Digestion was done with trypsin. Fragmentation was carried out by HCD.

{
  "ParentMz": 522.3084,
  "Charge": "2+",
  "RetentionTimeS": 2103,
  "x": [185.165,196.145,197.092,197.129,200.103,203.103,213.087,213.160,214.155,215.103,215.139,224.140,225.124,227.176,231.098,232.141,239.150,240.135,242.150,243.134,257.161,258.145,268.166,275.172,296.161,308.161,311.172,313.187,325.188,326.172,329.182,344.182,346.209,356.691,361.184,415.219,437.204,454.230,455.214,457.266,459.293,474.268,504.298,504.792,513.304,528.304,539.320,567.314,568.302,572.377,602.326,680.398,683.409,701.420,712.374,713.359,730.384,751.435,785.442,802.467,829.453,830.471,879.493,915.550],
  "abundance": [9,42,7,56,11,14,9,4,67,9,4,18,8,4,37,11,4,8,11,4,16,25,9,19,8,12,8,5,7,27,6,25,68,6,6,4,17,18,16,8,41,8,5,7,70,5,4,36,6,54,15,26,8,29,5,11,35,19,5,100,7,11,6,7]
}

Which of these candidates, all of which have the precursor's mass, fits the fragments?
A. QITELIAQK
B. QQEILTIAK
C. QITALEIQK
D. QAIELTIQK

The answer is A, QITELIAQK. Ion types: b and y; matched: 8 for A, 1 for B, 5 for C and 4 for D.

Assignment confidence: secure, 99%
Identified fragments: 275.172 (y2); 346.209 (y3); 459.293 (y4); 572.377 (y5); 701.420 (y6); 802.467 (y7); 915.550 (y8); 242.150 (b2); 257.161 (y2-H2O); 258.145 (y2-NH3); 329.182 (y3-NH3); 683.409 (y6-H2O); 785.442 (y7-NH3); 224.140 (b2-H2O); 225.124 (b2-NH3); 325.188 (b3-H2O); 326.172 (b3-NH3); 454.230 (b4-H2O); 455.214 (b4-NH3); 567.314 (b5-H2O); 568.302 (b5-NH3); 680.398 (b6-H2O); 751.435 (b7-H2O); 879.493 (b8-H2O); 214.155 (a2); 513.304 (prec-H2O(2+)); 197.129 (int IT-H2O); 200.103 (int AQ); 203.103 (int TE-CO); 213.087 (int TE-H2O); 215.139 (int IT); 227.176 (int LI); 231.098 (int TE); 243.134 (int EL); 313.187 (int IAQ); 344.182 (int ITE); 457.266 (int ITEL)